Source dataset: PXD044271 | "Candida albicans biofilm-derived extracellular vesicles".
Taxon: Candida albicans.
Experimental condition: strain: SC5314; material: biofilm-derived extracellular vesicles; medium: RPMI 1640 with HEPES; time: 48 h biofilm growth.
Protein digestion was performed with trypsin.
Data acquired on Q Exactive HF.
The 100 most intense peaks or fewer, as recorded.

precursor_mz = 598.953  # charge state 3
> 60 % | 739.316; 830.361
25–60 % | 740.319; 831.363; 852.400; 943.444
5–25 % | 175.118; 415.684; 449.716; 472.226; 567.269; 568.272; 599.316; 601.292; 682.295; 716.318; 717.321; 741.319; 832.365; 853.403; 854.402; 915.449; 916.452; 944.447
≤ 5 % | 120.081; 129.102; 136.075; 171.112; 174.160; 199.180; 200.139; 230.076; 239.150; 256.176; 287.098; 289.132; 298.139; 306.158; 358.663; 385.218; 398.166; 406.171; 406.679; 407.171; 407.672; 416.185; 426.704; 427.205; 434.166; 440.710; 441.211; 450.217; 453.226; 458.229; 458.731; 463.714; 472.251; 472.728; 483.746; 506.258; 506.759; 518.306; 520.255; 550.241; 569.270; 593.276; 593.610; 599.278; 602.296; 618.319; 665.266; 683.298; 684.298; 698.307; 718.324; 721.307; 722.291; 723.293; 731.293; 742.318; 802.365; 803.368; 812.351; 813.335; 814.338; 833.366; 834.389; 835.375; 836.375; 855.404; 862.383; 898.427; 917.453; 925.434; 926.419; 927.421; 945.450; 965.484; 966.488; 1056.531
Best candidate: VRESEDNILGDNFMR
Match probability: 0.99
Mods: none
Theoretical neutral mass: 1793.8366 Da
Share of listed intensity explained: 93%
Measured neutral mass: 1793.837 Da
Stretches of unproven order: V1-R2
Peak identities: b(2)-NH3²⁺ at 120.081; internal LG at 171.112; y(1) at 175.118; internal DN at 230.076; b(2)-NH3 at 239.150; b(2) at 256.176; internal GDN at 287.098; y(2)-NH3 at 289.132; y(2) at 306.158; b(6)²⁺ at 358.663; b(3) at 385.218; b(7)-H2O²⁺ at 406.679; b(7)-NH3²⁺ at 407.171; b(7)-NH3²⁺ isotope at 407.672; b(7)²⁺ at 415.684; b(7)²⁺ isotope at 416.185; y(7)²⁺ at 426.704; y(7)²⁺ isotope at 427.205; internal GDNF at 434.166; y(3) at 453.226; b(8)-NH3²⁺ at 463.714; b(8)²⁺ at 472.226; b(4) at 472.251; b(8)²⁺ isotope at 472.728; b(9)-NH3²⁺ at 520.255; y(4)-NH3 at 550.241; y(4) at 567.269; y(4) isotope at 568.272; precursor-NH3³⁺ at 593.276; precursor-NH3³⁺ isotope at 593.610; b(5) at 601.292; b(5) isotope at 602.296; y(5)-NH3 at 665.266; y(5) at 682.295; y(5) isotope at 683.298; y(5) 2nd isotope at 684.298; b(6)-H2O at 698.307; b(6) at 716.318; b(6) isotope at 717.321; b(6) 2nd isotope at 718.324; y(6)-H2O at 721.307; y(6)-NH3 at 722.291; y(6)-NH3 isotope at 723.293; y(6) at 739.316; y(6) isotope at 740.319; y(6) 2nd isotope at 741.319; y(6) 3rd isotope at 742.318; a(7) at 802.365; a(7) isotope at 803.368; b(7)-H2O at 812.351; b(7)-NH3 at 813.335; b(7)-NH3 isotope at 814.338; b(7) at 830.361; b(7) isotope at 831.363; b(7) 2nd isotope at 832.365; b(7) 3rd isotope at 833.366; y(7)-H2O at 834.389; y(7)-NH3 at 835.375; y(7)-NH3 isotope at 836.375; y(7) at 852.400; y(7) isotope at 853.403; y(7) 2nd isotope at 854.402; y(7) 3rd isotope at 855.404; a(8) at 915.449; a(8) isotope at 916.452; a(8) 2nd isotope at 917.453; b(8)-H2O at 925.434; b(8)-NH3 at 926.419; b(8)-NH3 isotope at 927.421; b(8) at 943.444; b(8) isotope at 944.447; b(8) 2nd isotope at 945.450; y(8) at 965.484; y(8) isotope at 966.488; b(9) at 1056.531